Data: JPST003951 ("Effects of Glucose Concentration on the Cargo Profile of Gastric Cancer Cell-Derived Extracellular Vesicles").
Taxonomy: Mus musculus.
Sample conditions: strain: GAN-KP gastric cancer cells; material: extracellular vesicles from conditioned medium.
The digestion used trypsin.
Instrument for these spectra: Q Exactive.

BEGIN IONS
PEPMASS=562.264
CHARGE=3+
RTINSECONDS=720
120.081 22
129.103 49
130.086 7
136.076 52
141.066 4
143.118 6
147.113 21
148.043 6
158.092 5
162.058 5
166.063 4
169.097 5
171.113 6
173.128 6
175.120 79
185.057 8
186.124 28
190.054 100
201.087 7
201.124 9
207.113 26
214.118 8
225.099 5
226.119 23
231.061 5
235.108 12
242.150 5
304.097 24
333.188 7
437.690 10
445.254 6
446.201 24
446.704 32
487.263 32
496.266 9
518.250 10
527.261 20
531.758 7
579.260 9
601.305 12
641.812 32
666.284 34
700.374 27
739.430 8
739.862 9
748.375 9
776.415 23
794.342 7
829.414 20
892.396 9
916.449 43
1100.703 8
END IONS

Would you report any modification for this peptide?
Yes, list acetylation on the N-terminus and oxidation on M1.

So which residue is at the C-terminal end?
Arginine, R.

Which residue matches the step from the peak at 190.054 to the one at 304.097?
A residue mass of 114.043, that of asparagine (N), matches the observed gap of 114.043.

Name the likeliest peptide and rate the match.
[Acetyl]-M[Oxidation]NVGTAHSEVNPNTR
Match confidence: 0.99

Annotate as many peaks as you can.
190.054: b1; 175.120: y1; 916.449: y8; 487.263: y4; 641.812: y12++; 186.124: int. NV-CO; 700.374: y6; 304.097: b2; 527.261: y9++; 829.414: y7; 601.305: y5; 518.250: y9-H2O++; 748.375: y14++; 739.862: y14-NH3++; 214.118: int. NV; 158.092: y1-NH3; 162.058: a1; 225.099: int. HS

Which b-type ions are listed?
b1 and b2.

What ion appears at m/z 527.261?
The signal at m/z 527.261 is annotated y9++: the last 9 residues (HSEVNPNTR), charge 2+.